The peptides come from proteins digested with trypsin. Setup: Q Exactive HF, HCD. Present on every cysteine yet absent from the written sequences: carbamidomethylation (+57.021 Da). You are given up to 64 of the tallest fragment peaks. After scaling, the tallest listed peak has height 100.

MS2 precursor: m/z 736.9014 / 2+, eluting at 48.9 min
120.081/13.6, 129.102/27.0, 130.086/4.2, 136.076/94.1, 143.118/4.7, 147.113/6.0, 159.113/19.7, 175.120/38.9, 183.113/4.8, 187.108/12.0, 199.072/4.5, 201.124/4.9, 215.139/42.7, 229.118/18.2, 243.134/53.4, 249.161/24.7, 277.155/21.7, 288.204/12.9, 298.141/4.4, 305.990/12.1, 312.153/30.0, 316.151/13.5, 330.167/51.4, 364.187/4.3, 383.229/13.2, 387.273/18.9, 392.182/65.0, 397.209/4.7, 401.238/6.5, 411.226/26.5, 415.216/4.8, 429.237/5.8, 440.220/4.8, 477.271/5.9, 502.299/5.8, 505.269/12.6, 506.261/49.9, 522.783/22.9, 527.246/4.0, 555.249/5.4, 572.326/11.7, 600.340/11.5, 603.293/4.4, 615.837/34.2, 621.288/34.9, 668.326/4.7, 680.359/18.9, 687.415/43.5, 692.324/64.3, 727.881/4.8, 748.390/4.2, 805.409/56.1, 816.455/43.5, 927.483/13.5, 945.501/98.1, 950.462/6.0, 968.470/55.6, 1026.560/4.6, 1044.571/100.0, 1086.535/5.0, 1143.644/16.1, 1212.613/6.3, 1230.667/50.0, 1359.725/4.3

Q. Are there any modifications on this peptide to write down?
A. No, nothing to report.

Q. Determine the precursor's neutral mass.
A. It is 1471.788 Da, since (m/z − 1.00728) × 2 gives that value.

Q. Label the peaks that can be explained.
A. 175.120: y1, 288.204: y2, 387.273: y3, 502.299: y4, 687.415: y6, 816.455: y7, 945.501: y8, 1044.571: y9, 522.783: y9++, 1143.644: y10, 572.326: y10++, 1230.667: y11, 615.837: y11++, 1359.725: y12, 680.359: y12++, 243.134: b2, 330.167: b3, 429.237: b4, 1086.535: b10, 927.483: y8-H2O, 1026.560: y9-H2O, 312.153: b3-H2O, 411.226: b4-H2O, 215.139: a2, 401.238: a4, 159.113: internal-SV-CO, 187.108: internal-SV, 298.141: internal-ESV-H2O, 316.151: internal-ESV, 415.216: internal-ESVV

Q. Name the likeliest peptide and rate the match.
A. IESVVEEGKDVLR, secure, 99%
Another precursor seems to contribute: LDYLYIADGHHR, charge 2, m/z 736.87; its peaks: 229.118: b2, 392.182: b3, 505.269: b4, 506.261: y4, 621.288: y5, 668.326: b5, 692.324: y6, 805.409: y7, 968.470: y8